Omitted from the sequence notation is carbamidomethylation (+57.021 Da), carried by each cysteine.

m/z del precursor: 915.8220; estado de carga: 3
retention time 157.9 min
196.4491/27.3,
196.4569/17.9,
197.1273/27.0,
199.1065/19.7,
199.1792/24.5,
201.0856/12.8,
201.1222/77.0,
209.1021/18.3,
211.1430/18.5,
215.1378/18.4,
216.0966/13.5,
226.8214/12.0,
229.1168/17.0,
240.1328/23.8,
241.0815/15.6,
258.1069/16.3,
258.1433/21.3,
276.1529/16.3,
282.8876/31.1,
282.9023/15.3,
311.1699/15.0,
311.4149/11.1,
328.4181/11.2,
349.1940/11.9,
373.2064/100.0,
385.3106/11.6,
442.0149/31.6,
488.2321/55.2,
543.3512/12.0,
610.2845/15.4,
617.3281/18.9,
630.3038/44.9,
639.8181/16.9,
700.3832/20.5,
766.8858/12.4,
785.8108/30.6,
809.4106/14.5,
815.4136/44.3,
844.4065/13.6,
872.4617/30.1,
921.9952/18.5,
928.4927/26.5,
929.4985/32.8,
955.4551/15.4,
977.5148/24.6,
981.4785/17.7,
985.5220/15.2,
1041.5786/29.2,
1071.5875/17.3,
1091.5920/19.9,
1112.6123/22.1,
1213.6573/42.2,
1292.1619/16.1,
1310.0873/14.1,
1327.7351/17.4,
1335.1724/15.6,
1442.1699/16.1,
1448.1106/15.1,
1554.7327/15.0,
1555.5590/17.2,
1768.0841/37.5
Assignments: 373.2064 y3; 201.1222 b2; 488.2321 y4; 815.4136 y7; 1213.6573 y11; 1041.5786 y9; 928.4927 y8; 1112.6123 y10; 258.1433 y2-H2O; 700.3832 y6; 617.3281 b6-H2O; 276.1529 y2; 311.1699 int(PNV)
Proposed peptides: {"TVFSSICPNVTAAALTAILDVLDPEK": 0.90}
PTMs: only the fixed ones
Chemical formula: C122H201N29O40S
Calculated monoisotopic mass: 2744.4306 Da
Precursor error: +4.9 ppm
Intensity explained: 35%
Protein match: MYB binding protein (P160) 1a (MYBBP1A, A0A671TT56)
Organism: Sparus aurata
Neutral mass: 2744.444 Da

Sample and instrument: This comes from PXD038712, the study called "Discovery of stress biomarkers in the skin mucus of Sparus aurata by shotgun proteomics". Derived from Sparus aurata. Conditions of this sample: material: skin mucus; treatment: repeated net-handling. Digestion enzyme: trypsin. Data were collected on Q Exactive.